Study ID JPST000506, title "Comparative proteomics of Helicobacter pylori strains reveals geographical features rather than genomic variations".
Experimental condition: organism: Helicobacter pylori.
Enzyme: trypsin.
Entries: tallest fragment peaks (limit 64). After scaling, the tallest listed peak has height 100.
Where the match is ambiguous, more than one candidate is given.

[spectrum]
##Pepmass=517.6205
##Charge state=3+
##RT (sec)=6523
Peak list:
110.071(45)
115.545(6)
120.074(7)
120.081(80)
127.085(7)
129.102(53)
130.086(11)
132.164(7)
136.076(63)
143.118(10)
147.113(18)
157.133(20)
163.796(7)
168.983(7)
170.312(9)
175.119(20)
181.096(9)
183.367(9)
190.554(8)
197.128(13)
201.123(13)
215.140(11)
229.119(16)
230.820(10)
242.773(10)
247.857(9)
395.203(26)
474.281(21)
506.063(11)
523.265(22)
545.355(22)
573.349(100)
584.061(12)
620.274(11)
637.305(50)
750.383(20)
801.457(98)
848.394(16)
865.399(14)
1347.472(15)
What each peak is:
mz,ion
120.081,immonium F
136.076,immonium Y
175.119,y1
201.123,internal LD-CO
229.119,internal LD
395.203,y3
474.281,b3
523.265,y4
545.355,a4
573.349,b4
620.274,y5-NH3
637.305,y5
750.383,y6
801.457,b6
848.394,y7-NH3
865.399,y7
Match: [Carbamidomethyl]-RFLVLDLNQGYR
Match probability: 0.70